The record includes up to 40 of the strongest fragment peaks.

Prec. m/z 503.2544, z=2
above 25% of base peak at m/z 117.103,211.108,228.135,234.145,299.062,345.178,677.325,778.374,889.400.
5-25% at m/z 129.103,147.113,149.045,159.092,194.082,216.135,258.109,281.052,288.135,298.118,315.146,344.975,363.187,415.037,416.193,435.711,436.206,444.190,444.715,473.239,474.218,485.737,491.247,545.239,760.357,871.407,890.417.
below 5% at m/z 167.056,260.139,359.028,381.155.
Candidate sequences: {"VQTWQESK": "very high"}
Theoretical neutral mass: 1004.4927 Da
Cleavages seen: 6 of 7
Protein: C-type lectin domain family 12 member A (CLEC12A, Q5QGZ9)
Species: Homo sapiens
Measured neutral mass: 1004.494 Da
Order taken from the database: V1-Q2
Assigned peaks: y1-H2O 129.103 | y1 147.113 | imm(W) 159.092 | b2-NH3 211.108 | y2-H2O 216.135 | b2 228.135 | y2 234.145 | int(QE) 258.109 | int(TW-CO) 260.139 | int(TW) 288.135 | int(WQ) 315.146 | y3-H2O 345.178 | y3 363.187 | int(QTW) 416.193 | int(WQE) 444.190 | y7-H2O(2+) 444.715 | y4-H2O 473.239 | y4-NH3 474.218 | y4 491.247 | int(TWQE) 545.239 | y5 677.325 | y6-H2O 760.357 | y6 778.374 | y7-NH3 889.400

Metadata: This sample is of Homo sapiens origin. Dissociation method: HCD.